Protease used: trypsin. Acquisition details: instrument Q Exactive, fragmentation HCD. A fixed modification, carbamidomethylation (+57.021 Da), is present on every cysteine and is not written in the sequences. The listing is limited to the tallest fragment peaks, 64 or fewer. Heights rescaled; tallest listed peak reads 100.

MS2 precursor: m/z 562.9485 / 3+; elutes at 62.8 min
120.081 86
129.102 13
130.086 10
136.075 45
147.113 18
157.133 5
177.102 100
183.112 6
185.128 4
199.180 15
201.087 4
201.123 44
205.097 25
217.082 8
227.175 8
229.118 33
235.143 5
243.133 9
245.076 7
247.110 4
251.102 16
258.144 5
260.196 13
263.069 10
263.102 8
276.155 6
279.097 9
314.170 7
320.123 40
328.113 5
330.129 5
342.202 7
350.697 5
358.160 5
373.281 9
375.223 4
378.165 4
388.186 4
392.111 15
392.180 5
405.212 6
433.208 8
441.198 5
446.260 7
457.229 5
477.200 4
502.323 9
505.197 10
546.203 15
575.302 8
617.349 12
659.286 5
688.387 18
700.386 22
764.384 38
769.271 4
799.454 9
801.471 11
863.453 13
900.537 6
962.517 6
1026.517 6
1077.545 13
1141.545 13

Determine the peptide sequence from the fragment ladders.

A precursor at m/z 562.9485 with charge 3+ means a neutral mass of 1685.824 Da.

The y series is read from the C-terminus and starts from water plus a proton (19.018):
y1 147.113: +128.095 = K
y2 260.196: +113.083 = L/I
y3 373.281: +113.085 = L/I
y4 502.323: +129.042 = E
y5 617.349: +115.026 = D
y6 764.384: +147.035 = M(+15.99)
y7 863.453: +99.069 = V
y8 1026.517: +163.064 = Y
y9 1141.545: +115.028 = D
From the final y ion to the full peptide (MH+): 545.29 = an unresolved gap

Beginning at a proton (1.007), read the b ions from the N-terminus:
b2 205.097: +204.090 = a mass that would fit F + G
b3 320.123: +115.026 = D
b4 433.208: +113.085 = L/I

The complement of y 1141.545 lies 113.09 from b 433.208: L/I

Reading, N- to C-terminus: {204.090}DLLDYVM[Oxidation]DELLK (unresolved stretches are given as masses). Any L could be I.

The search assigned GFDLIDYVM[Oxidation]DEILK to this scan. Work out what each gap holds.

204.090: GF, 204.090 by calculation
Its calculated mass is 1685.822 Da, and the precursor gives 1685.824.

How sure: 0.99
Peak identities: imm(F) (120.081); y_1-H2O (129.102); y_1-NH3 (130.086); imm(Y) (136.075); y_1 (147.113); a_2 (177.102); int. LI-CO (199.180); int. DL-CO (201.123); b_2 (205.097); int. LI (227.175); int. DL (229.118); int. EI (243.133); int. DE (245.076); int. VM[Oxidation] (247.110); int. DY-CO (251.102); y_2 (260.196); int. M[Oxidation]D (263.069); int. FD (263.102); int. DY (279.097); b_3 (320.123); int. DLI (342.202); int. DEI (358.160); y_3 (373.281); int. DYV (378.165); int. M[Oxidation]DE (392.111); int. IDY (392.180); a_4 (405.212); b_4 (433.208); int. DLID (457.229); y_4 (502.323); int. M[Oxidation]DEI (505.197); y_5 (617.349); y_6-CH4SO (700.386); y_6 (764.384); y_7-CH4SO (799.454); y_7 (863.453); y_8-CH4SO (962.517); y_8 (1026.517); y_9-CH4SO (1077.545); y_9 (1141.545)
Probable co-eluting peptide: TDEEAIQVILEAVEK, 3+, precursor 562.97. Ions: b_2 (217.082); y_2 (276.155); y_3 (375.223); y_4 (446.260); b_5 (546.203); y_5 (575.302); b_6 (659.286); y_6 (688.387); y_7 (801.471); y_8 (900.537)